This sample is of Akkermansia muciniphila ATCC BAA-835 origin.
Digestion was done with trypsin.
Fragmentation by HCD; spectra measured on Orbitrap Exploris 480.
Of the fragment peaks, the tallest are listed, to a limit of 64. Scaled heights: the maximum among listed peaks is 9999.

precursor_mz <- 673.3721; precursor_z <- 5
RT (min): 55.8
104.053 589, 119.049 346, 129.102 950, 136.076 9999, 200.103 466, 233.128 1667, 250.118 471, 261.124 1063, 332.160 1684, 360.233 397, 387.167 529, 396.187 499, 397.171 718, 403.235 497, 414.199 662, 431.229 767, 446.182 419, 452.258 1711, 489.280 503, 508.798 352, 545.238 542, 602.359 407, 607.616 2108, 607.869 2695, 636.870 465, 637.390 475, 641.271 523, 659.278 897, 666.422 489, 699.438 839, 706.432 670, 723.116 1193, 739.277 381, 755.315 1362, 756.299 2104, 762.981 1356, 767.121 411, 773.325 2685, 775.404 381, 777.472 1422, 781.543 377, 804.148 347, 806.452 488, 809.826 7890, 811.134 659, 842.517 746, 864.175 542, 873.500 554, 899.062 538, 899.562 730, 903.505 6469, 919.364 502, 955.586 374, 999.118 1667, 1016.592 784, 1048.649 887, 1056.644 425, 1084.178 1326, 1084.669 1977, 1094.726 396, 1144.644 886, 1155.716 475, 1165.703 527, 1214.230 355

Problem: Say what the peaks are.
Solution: y3 = 360.233 | y4 = 489.280 | y5 = 602.359 | y7 = 806.452 | y8 = 903.505 | y8(2+) = 452.258 | y9 = 1016.592 | y9(2+) = 508.798 | y10 = 1144.644 | y11(2+) = 636.870 | y15(2+) = 842.517 | y16(2+) = 899.062 | y18(2+) = 999.118 | y18(3+) = 666.422 | y19(2+) = 1048.649 | y19(3+) = 699.438 | y20(2+) = 1084.178 | y20(3+) = 723.116 | y21(2+) = 1165.703 | y21(3+) = 777.472 | y22(2+) = 1214.230 | y22(3+) = 809.826 | y23(3+) = 864.175 | b2 = 200.103 | b4 = 414.199 | b5 = 545.238 | b6 = 659.278 | b7 = 773.325 | y1-18 = 129.102 | b4-18 = 396.187 | b4-17 = 397.171 | b6-18 = 641.271 | b7-18 = 755.315 | b7-17 = 756.299 | b8-17 = 919.364 | int(YP-28) = 233.128 | int(YP) = 261.124 | int(PYA) = 332.160 | int(PYAV) = 431.229 | imm M = 104.053 | imm Y = 136.076 | y16(2+) isotope = 899.562

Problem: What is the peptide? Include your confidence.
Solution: QAVDMNNYPYAVSLLKALVKQLPGFLEGRK
Est. probability: 99%

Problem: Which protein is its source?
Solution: Tetratricopeptide repeat protein (Amuc_1443, B2UKZ2), residues 23 to 52.

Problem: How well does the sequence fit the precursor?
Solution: The deviation from the calculated m/z of 673.3717 is +0.6 ppm.

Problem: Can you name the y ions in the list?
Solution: y3, y4, y5, y7, y8, y9, y10, y11, y15, y16, y18, y19, y20, y21, y22 and y23.

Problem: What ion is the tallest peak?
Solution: m/z 136.076 = imm Y; the immonium ion of tyrosine.